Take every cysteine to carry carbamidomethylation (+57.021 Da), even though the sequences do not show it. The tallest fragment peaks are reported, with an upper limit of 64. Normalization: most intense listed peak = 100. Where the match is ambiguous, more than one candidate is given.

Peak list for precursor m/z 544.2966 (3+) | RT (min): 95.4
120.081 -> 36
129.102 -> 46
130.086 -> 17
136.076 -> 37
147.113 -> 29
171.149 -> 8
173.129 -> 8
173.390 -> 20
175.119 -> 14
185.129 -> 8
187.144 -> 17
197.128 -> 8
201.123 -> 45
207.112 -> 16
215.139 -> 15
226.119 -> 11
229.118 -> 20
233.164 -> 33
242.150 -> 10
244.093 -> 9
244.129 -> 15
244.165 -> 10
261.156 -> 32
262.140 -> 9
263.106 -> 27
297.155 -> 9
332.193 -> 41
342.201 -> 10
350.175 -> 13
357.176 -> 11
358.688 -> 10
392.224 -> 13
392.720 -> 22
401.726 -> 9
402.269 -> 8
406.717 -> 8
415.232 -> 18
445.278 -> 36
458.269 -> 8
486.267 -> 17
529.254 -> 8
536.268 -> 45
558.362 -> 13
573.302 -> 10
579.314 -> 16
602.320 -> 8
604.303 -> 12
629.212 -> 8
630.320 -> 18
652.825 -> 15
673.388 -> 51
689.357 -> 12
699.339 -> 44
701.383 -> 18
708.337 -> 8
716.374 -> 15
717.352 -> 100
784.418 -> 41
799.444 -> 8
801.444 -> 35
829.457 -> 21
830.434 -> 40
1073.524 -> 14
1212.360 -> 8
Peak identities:
147.11 y1 +K
261.16 y2 +N
332.19 y3 +A
445.28 y4 +I
558.36 y5 +L
673.39 y6 +D
801.44 y7 +Q
486.27 b4
573.30 b5 +S
630.32 b6 +G
717.35 b7 +S
830.43 b8 +L
1073.52 b10 +QD
129.10 y1-H2O
130.09 y1-NH3
244.13 y2-NH3
784.42 y7-NH3
392.22 y7-H2O++
699.34 b7-H2O
350.18 b7-H2O++
406.72 b8-H2O++
458.27 a4
689.36 a7
173.13 int(SL-CO)
185.13 int(IA)
201.12 int(SL)
229.12 int(DL)
242.15 int(LQ)
244.09 int(QD)
342.20 int(DLI)
357.18 int(LQD)
Best match: SRIESGSLQDLIANK (confidence 99%)
Calculated monoisotopic mass: 1629.8686 Da
Precursor mass error: -0.4 ppm
Cleavages seen: 11 of 14
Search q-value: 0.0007
Order taken from the database: S1-E4

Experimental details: Sample conditions: organism: human gut microbiota; material: fecal microbes (stool). The protease here was trypsin. Fragmentation: HCD; instrument: Orbitrap Fusion.